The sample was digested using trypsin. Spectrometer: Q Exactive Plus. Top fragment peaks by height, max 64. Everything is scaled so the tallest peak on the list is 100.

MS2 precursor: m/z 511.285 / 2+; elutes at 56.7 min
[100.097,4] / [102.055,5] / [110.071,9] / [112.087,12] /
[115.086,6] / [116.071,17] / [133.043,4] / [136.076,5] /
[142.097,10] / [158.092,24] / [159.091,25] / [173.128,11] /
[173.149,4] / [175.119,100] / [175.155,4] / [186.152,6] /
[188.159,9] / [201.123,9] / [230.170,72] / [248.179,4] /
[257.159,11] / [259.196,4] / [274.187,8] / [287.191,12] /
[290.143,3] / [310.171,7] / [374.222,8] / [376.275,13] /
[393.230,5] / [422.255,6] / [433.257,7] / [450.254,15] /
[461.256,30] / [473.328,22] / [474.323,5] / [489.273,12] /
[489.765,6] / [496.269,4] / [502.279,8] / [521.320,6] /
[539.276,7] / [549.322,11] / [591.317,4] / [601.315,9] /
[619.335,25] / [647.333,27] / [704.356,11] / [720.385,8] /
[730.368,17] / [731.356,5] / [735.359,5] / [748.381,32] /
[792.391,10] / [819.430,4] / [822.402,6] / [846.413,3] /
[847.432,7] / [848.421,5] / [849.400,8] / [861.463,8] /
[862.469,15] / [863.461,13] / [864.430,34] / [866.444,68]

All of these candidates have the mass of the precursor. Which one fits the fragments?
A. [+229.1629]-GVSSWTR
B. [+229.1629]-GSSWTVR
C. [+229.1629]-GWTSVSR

The answer is B. Counting the matched b and y ions gives 2 for A, 7 for B and 2 for C.

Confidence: 98%
Labelled peaks: [(175.119, "y1"), (230.170, "intact tag"), (748.381, "b5"), (461.256, "b3"), (647.333, "b4"), (159.091, "imm(W)"), (619.335, "a4"), (158.092, "y1-NH3"), (730.368, "b5-H2O"), (287.191, "b1"), (112.087, "imm(R-NH3)"), (257.159, "y2-NH3"), (502.279, "prec-H2O 2+"), (720.385, "a5"), (374.222, "b2"), (274.187, "y2"), (433.257, "a3"), (259.196, "a1")]